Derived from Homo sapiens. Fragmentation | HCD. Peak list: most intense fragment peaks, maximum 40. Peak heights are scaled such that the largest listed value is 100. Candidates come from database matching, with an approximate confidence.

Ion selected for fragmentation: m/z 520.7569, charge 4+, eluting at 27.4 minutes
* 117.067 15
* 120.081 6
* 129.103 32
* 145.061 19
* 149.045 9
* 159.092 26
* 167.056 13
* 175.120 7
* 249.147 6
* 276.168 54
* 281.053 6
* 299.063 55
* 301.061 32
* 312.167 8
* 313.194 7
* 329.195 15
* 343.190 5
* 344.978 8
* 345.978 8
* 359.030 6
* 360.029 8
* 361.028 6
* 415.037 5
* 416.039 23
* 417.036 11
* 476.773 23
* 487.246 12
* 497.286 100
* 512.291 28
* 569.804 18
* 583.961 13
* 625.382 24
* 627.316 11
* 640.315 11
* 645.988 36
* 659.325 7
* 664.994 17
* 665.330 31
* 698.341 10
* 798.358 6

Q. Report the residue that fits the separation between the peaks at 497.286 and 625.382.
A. Here the gap is 128.096, a match for lysine (K) with its residue mass of 128.095.

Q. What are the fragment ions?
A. y5 at 497.286 | y18+++ at 645.988 | y19+++ isotope at 665.330 | y11++ at 512.291 | imm. W at 159.092 | y6 at 625.382 | y10++ at 476.773 | b2 at 145.061 | y12++ at 569.804 | y19+++ at 664.994 | y3 at 329.195 | a2 at 117.067 | y17+++ at 583.961 | b4 at 487.246 | y13++ at 627.316 | b6 at 698.341 | y3-NH3 at 312.167 | y1 at 175.120 | y6++ at 313.194 | y5++ at 249.147 | internal WR at 343.190

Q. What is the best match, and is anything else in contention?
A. SGWRPNEDDAGNGVKPAPGR (very strong)

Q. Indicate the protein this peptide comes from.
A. C-Jun-amino-terminal kinase-interacting protein 3 (MAPK8IP3, Q9UPT6), residues 716 to 735.

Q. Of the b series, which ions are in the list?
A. b2, b4 and b6.

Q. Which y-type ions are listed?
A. y1, y3, y5, y6, y10, y11, y12, y13, y17, y18 and y19.